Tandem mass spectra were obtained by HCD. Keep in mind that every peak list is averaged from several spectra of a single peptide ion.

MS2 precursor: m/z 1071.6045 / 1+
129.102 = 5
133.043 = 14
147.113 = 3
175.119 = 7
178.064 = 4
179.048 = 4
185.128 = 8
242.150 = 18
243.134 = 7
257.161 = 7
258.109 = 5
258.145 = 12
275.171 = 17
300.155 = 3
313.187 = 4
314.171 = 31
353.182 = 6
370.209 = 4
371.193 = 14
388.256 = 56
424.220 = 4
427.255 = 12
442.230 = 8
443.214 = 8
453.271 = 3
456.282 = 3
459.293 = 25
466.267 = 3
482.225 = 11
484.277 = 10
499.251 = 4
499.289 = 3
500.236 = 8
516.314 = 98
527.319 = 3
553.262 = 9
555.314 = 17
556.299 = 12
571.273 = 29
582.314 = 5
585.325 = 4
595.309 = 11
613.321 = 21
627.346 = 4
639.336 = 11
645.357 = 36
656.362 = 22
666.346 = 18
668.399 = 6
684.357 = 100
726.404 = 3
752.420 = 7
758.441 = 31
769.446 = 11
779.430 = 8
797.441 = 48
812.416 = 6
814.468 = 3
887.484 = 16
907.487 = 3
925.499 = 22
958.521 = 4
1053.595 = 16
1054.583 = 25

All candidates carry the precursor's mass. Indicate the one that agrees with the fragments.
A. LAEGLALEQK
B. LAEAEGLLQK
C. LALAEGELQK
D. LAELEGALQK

Choose D, LAELEGALQK. Matched b and y ions: 13 for A, 12 for B, 10 for C and 17 for D.

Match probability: 0.99
Assignments: 129.102 [y1-H2O] | 147.113 [y1] | 185.128 [b2] | 242.150 [int. LQ] | 243.134 [int. EL] | 257.161 [y2-H2O] | 258.109 [int. EGA] | 275.171 [y2] | 300.155 [int. LEG] | 313.187 [int. ALQ] | 314.171 [b3] | 370.209 [int. GALQ] | 371.193 [int. LEGA] | 388.256 [y3] | 427.255 [b4] | 443.214 [int. AELE] | 459.293 [y4] | 499.289 [y5-NH3] | 516.314 [y5] | 556.299 [b5] | 585.325 [a6] | 595.309 [b6-H2O] | 613.321 [b6] | 627.346 [y6-H2O] | 645.357 [y6] | 656.362 [a7] | 666.346 [b7-H2O] | 684.357 [b7] | 758.441 [y7] | 769.446 [a8] | 779.430 [b8-H2O] | 797.441 [b8] | 887.484 [y8] | 907.487 [b9-H2O] | 925.499 [b9] | 958.521 [y9] | 1053.595 [parent-H2O] | 1054.583 [parent-NH3]